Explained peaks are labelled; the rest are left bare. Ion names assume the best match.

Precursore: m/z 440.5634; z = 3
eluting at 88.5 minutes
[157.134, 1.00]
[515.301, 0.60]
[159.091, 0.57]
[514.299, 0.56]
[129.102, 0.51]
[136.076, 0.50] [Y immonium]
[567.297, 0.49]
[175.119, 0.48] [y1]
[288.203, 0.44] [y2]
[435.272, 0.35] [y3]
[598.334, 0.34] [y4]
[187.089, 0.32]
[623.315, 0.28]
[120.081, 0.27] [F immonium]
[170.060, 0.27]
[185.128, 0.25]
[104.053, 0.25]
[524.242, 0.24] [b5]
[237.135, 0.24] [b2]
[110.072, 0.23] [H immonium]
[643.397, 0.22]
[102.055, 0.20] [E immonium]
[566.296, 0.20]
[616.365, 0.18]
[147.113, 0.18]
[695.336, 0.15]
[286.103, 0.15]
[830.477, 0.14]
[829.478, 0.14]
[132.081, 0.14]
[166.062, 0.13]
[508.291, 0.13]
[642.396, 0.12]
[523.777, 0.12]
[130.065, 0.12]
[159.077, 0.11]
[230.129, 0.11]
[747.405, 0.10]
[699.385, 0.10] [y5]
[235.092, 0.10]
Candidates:
1. VHSAEPTYFLR | confident, 99%
Mods: none
Matched intensity: 31%
Bond coverage: 7 of 10
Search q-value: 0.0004
From protein: Immunoglobulin superfamily member 21 (IGSF21, Q96ID5)
Residues: 278-288
Species: Homo sapiens
Neutral mass: 1318.668 Da
Specificity: one end was not made by the enzyme
Order taken from the database: V1-H2, S3-E5

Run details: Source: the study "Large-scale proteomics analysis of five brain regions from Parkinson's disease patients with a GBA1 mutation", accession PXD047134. Organism: Homo sapiens. The digest was prepared with trypsin. Instrument: Q Exactive HF; fragmentation: HCD.